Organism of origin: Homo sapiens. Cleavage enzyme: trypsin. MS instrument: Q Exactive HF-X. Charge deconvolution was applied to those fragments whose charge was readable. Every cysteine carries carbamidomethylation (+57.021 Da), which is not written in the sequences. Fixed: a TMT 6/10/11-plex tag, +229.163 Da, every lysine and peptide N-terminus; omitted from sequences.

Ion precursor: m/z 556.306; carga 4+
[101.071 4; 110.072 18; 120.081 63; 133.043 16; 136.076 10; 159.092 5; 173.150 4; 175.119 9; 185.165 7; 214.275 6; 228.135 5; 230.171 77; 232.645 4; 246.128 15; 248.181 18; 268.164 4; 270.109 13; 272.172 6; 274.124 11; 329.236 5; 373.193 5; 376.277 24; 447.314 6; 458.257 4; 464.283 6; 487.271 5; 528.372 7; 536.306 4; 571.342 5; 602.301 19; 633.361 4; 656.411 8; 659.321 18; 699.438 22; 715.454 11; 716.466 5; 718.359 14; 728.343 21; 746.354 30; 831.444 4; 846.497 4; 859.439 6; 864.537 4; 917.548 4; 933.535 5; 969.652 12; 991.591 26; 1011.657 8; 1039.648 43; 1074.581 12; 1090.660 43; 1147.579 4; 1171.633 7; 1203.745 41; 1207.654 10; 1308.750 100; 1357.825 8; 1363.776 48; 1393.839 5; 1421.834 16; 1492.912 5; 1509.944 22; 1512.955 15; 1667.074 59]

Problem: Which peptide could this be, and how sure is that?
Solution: QEDGSLCLVQFPSRK (99%)

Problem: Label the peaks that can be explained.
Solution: 101.071 (immonium Q), 120.081 (immonium F), 133.043 (immonium C(cam)), 230.171 (cleaved tag), 373.193 (int. CLV), 376.277 (y1), 487.271 (b2), 602.301 (b3), 659.321 (b4), 699.438 (y4-NH3), 716.466 (y4), 718.359 (a5), 728.343 (b5-H2O), 746.354 (b5), 831.444 (a6), 859.439 (b6), 991.591 (y6), 1090.660 (y7), 1203.745 (y8), 1363.776 (y9)

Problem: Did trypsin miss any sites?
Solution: 1 left uncut: after R14.

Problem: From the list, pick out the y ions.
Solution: y1, y4, y6, y7, y8 and y9.